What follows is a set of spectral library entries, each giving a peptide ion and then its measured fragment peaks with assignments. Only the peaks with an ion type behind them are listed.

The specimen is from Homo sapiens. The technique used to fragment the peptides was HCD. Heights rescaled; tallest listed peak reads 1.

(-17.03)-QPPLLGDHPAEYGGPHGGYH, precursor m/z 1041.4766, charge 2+
183.149,0.204 [PL-CO internal]
209.092,0.079 [b2]
211.143,0.065 [PL internal]
306.144,0.176 [b3]
319.139,0.085 [y2]
376.161,0.110 [y3]
391.233,0.278 [a4]
419.228,0.370 [b4]
433.182,0.426 [y4]
496.276,0.071 [PLLGD internal]
532.312,0.234 [b5]
570.240,0.077 [y5]
621.269,0.065 [y12(2+)]
667.291,0.168 [y6]
680.792,0.117 [y13-H2O(2+)]
689.799,0.323 [y13(2+)]
724.314,0.140 [y7]
775.824,0.137 [y15(2+)]
781.336,0.255 [y8]
813.423,0.297 [a8]
825.385,0.103 [b16(2+)]
832.365,0.156 [y16(2+)]
841.418,0.697 [b8]
853.896,0.071 [b17(2+)]
882.407,0.247 [b18(2+)]
937.432,0.173 [y18(2+)]
944.397,0.255 [y9]
963.940,0.574 [b19(2+)]
1009.509,0.166 [b10]
1032.472,0.500 [parent-H2O(2+)]
1073.440,0.099 [y10]
1138.551,0.252 [b11]
1144.472,0.109 [y11]
1223.524,0.066 [y12-H2O]
1241.531,1.000 [y12]
1301.614,0.161 [b12]
1358.630,0.079 [b13]
1378.588,0.191 [y13]
1415.651,0.130 [b14]
1493.613,0.053 [y14]
1550.639,0.318 [y15]
1649.769,0.190 [b16]
1663.733,0.050 [y16]
1706.790,0.068 [b17]
1926.887,0.069 [b19]
Chance of being right: 99%

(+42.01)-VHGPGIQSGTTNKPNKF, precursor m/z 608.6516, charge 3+
101.071,0.701 [imm(Q)]
110.070,0.249 [imm(H)]
114.090,0.312 [a1]
120.081,0.154 [imm(F)]
155.081,0.190 [GP internal]
166.086,0.171 [y1]
212.102,0.296 [PN internal]
251.150,0.491 [a2]
261.136,0.451 [b2-H2O]
279.145,0.636 [b2]
294.180,0.366 [y2]
318.155,0.272 [b3-H2O]
325.187,0.201 [GPGI internal]
340.199,0.295 [NKP internal]
366.194,0.248 [b7(2+)]
400.705,0.181 [b8-H2O(2+)]
408.220,0.197 [y3]
424.738,0.234 [y7(2+)]
462.243,0.196 [a5]
472.228,0.243 [b5-H2O]
490.241,0.561 [b5]
505.279,0.761 [y4]
547.287,0.236 [y10(2+)]
561.629,0.148 [y16(3+)]
561.966,0.194 [y16(3+) 13C]
585.312,0.412 [b6-H2O]
602.649,0.394 [parent-H2O(3+)]
603.323,1.000 [b6]
633.379,0.229 [y5]
699.872,0.170 [b14-H2O(2+)]
713.376,0.245 [b7-H2O]
736.389,0.230 [y14-NH3(2+)]
744.902,0.368 [y14(2+)]
747.415,0.350 [y6]
764.896,0.427 [y15-NH3(2+)]
773.403,0.761 [y15(2+)]
841.939,0.286 [y16(2+)]
848.463,0.520 [y7]
857.428,0.205 [b9-H2O]
1006.524,0.423 [y9]
1093.562,0.708 [y10]
Chance of being right: 99%

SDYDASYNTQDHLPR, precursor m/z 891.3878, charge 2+
101.071,0.086 [imm(Q)]
110.071,0.520 [imm(H)]
136.076,0.978 [imm(Y)]
175.070,0.105 [a2]
175.119,0.461 [y1]
203.065,0.236 [b2]
251.100,0.122 [SY internal]
272.170,1.000 [y2]
279.096,0.324 [DY internal]
350.132,0.084 [YDA internal]
366.131,0.069 [b3]
385.254,0.246 [y3]
481.154,0.216 [b4]
522.313,0.660 [y4]
572.279,0.085 [y9(2+)]
615.791,0.089 [y10(2+)]
637.335,0.088 [y5]
651.316,0.127 [y11(2+)]
765.396,0.123 [y6]
790.355,0.123 [y13(2+)]
849.425,0.099 [y7-NH3]
866.439,0.216 [y7]
882.879,0.113 [parent-NH3(2+)]
963.455,0.119 [y8-NH3]
980.491,0.446 [y8]
1143.537,0.330 [y9]
1230.576,0.457 [y10]
1301.608,0.087 [y11]
Chance of being right: 99%